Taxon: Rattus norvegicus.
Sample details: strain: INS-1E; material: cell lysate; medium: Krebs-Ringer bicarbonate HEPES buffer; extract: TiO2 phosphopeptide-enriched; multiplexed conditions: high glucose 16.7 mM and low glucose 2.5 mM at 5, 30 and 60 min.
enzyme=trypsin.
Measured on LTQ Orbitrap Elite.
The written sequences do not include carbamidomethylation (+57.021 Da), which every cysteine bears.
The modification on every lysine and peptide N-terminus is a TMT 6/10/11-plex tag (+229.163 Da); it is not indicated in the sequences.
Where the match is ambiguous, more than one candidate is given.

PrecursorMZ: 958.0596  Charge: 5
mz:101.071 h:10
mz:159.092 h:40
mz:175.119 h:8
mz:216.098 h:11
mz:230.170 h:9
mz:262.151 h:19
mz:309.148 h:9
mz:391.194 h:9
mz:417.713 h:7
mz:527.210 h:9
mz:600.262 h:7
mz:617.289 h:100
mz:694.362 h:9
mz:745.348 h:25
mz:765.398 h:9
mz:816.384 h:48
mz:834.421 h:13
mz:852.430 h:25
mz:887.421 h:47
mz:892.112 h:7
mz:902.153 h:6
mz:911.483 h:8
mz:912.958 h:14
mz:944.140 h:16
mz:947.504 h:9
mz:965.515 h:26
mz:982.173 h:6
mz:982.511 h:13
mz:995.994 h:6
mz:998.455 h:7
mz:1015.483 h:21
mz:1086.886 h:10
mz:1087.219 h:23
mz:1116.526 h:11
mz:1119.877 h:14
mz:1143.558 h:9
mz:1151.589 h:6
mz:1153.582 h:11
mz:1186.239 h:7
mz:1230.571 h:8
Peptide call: TFSEASIWSQQSSRPS[+79.9663]LKDGVPDAQDAENTQAAQPEESR
Assignment confidence: 0.60
Next best: TFSEASIWS[+79.9663]QQSSRPSLKDGVPDAQDAENTQAAQPEESR (0.10); TFSEASIWSQQSS[+79.9663]RPSLKDGVPDAQDAENTQAAQPEESR (0.10); TFSEASIWSQQS[+79.9663]SRPSLKDGVPDAQDAENTQAAQPEESR (0.10)
Too few site-determining ions to place the modification firmly.
From protein: ATP-binding cassette subfamily C member 4 (Abcc4, F1M3J4)
Annotated peaks, taking the likeliest candidate: 617.289 [y5]; 816.384 [y7]; 887.421 [y8]; 159.092 [imm. W]; 965.515 [b7]; 745.348 [y6]; 852.430 [b6]; 1015.483 [y9]; 262.151 [y2]; 944.140 [b21+++]; 912.958 [b14++]; 834.421 [b6-H2O]; 1116.526 [y10]; 216.098 [internal-SQ]; 101.071 [imm. Q]; 765.398 [b5]; 694.362 [b4]; 309.148 [y5++]; 527.210 [internal-PDAQD]; 391.194 [y3]; 230.170 [intact tag]; 947.504 [b7-H2O]; 1230.571 [y11]; 175.119 [y1]; 600.262 [y5-NH3]; 998.455 [y9-NH3]; 892.112 [b19+++]; 1186.239 [b28+++]; 995.994 [b16-H3PO4++]; 1151.589 [b8]